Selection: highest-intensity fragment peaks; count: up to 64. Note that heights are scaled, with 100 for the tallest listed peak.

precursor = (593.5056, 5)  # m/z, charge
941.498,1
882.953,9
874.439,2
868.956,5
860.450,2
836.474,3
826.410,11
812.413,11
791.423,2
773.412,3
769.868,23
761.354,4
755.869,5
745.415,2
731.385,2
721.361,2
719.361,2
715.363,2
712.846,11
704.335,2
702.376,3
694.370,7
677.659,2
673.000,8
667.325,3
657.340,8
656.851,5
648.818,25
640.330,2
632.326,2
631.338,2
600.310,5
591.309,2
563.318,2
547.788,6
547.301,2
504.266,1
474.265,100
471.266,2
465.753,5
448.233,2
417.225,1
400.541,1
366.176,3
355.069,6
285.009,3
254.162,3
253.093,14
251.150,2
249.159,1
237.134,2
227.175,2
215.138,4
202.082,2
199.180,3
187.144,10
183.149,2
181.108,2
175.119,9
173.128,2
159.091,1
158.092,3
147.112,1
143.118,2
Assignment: SGGPRPALRSDSDQNLLHDPRFVMAAR 0.99
Chemical formula: C125H203N43O39S | Error: -0.9 ppm | Cleavages seen: 13 of 26 | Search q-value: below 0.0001 | Protein: Semaphorin 3G (SEMA3G, A0A9L0TEJ5) | Protein positions: 203-229 | Observed mass: 2962.492 Da | Stretches of unproven order: S1-G3, P4-D11, H18-D19, P20-R21, M24-A26
Explained peaks:
941.498,1 ?
882.953,9 b17^2
874.439,2 b17-17^2
868.956,5 ?
860.450,2 ?
836.474,3 ?
826.410,11 b16^2
812.413,11 ?
791.423,2 ?
773.412,3 ?
769.868,23 b15^2
761.354,4 b15-17^2
755.869,5 ?
745.415,2 ?
731.385,2 ?
721.361,2 ?
719.361,2 ?
715.363,2 ?
712.846,11 b14^2
704.335,2 b14-17^2
702.376,3 internal PRFVMA
694.370,7 y6
677.659,2 ?
673.000,8 b19^3
667.325,3 ?
657.340,8 ?
656.851,5 y11^2
648.818,25 b13^2
640.330,2 ?
632.326,2 ?
631.338,2 internal PRFVM
600.310,5 y10^2
591.309,2 b12^2
563.318,2 ?
547.788,6 b11^2
547.301,2 y5
504.266,1 ?
474.265,100 y8^2
471.266,2 ?
465.753,5 y8-17^2
448.233,2 y4
417.225,1 y7-17^2
400.541,1 y10^3
366.176,3 internal LHD
355.069,6 ?
285.009,3 ?
254.162,3 internal PR
253.093,14 internal HD
251.150,2 internal LH
249.159,1 ?
237.134,2 ?
227.175,2 internal LL
215.138,4 ?
202.082,2 b3
199.180,3 internal LL-28
187.144,10 ?
183.149,2 ?
181.108,2 ?
175.119,9 y1
173.128,2 ?
159.091,1 ?
158.092,3 y1-17
147.112,1 ?
143.118,2 ?

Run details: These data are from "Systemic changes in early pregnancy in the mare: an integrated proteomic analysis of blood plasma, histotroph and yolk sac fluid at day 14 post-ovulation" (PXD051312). Sample: Equus caballus. Peptides were generated by digestion with trypsin. Method used for fragmentation: HCD.